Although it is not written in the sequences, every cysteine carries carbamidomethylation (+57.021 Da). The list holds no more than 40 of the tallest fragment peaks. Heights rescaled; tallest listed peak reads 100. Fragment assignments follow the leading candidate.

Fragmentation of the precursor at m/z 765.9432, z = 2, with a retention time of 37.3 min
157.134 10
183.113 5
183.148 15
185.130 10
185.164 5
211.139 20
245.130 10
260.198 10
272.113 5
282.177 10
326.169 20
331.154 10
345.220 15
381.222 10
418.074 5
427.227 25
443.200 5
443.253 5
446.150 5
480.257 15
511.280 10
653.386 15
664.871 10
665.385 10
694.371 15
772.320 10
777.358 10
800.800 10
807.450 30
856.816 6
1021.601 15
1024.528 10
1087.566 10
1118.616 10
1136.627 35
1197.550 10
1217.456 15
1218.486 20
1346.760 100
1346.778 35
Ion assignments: [(157.134, "a2+"), (185.130, "b2+"), (260.198, "y2+"), (282.177, "b3+"), (443.253, "LDTI internal"), (653.386, "PLDTIL internal"), (664.871, "y12-H2O++"), (694.371, "y6+"), (807.450, "y7+"), (1021.601, "y9+"), (1118.616, "y10-H2O+"), (1136.627, "y10+"), (1346.760, "y12+")]
Top hit: LAPLDTILDVGYLK
Conf.: high
Formula: C72H119N15O21 | Monoisotopic mass: 1529.8705 Da | Precursor error: +0.9 ppm | Intensity explained: 46% | Cleavages seen: 7 of 13 | Stretches of unproven order: L1-A2, T6-I7, D9-Y12, L13-K14

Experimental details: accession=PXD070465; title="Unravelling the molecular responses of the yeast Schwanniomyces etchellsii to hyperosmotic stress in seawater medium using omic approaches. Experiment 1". Peptides were generated by digestion with trypsin. Acquired on TripleTOF 6600+.